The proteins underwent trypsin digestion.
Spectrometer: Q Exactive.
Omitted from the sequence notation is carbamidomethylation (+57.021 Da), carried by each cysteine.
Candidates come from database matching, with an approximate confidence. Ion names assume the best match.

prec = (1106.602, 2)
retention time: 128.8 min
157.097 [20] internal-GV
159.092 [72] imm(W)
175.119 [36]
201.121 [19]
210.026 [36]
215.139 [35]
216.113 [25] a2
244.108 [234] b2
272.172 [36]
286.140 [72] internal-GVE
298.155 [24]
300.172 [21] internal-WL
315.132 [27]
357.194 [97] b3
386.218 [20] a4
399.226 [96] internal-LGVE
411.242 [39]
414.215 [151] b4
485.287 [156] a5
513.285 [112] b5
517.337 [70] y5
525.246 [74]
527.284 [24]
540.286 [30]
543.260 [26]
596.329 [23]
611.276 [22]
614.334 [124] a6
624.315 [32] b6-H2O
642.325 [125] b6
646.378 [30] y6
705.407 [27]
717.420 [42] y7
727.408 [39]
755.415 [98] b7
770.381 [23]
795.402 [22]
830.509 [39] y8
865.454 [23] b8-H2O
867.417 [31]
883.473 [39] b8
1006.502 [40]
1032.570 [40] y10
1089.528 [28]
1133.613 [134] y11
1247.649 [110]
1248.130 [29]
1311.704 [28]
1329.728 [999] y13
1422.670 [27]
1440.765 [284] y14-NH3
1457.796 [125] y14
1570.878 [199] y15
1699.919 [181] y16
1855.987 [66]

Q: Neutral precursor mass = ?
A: 2211.189 Da; that is (m/z − 1.00728) times 2.

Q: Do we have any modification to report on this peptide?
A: No.

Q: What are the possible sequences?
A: {"GWLGVEIQPVTSDIAESLGLK": 0.99}

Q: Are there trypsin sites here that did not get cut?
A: Missed cleavages: none.

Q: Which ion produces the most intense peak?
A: m/z 1329.728 represents y13, namely the last 13 residues (PVTSDIAESLGLK), charge 1+.